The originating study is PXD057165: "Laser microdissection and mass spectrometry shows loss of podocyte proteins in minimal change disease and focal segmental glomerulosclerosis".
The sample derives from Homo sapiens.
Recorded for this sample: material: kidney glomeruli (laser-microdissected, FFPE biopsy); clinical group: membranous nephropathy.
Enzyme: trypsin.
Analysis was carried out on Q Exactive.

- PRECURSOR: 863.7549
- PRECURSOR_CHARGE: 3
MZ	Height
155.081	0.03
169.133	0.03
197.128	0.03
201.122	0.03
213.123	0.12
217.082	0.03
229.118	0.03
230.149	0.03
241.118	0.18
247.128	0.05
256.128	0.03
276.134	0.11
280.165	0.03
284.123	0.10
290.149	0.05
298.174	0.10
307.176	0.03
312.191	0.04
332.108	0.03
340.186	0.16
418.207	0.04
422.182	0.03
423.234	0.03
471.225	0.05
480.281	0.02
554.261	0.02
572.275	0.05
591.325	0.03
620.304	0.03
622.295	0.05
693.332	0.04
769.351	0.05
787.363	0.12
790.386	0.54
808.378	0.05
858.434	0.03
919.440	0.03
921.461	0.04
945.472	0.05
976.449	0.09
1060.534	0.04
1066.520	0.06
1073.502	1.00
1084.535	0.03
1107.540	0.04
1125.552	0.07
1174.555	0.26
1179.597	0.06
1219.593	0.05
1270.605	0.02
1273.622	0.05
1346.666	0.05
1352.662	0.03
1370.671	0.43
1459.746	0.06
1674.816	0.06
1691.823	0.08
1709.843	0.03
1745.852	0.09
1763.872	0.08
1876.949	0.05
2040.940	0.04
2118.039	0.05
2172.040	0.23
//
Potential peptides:
#1 AAFQPEANPSHLTLNTALVESEDL and a sodium ion in place of a proton (+21.982 Da), position not fixed by the fragments 40%
Neutral mass: 2588.243 Da
What each peak is:
y2-H2O: 229.12
y2: 247.13
b3: 290.15
b4: 418.21
b21++: 1107.54
b16-H2O: 1674.82
b17-H2O: 1745.85
b17: 1763.87
b18: 1876.95
y20: 2172.04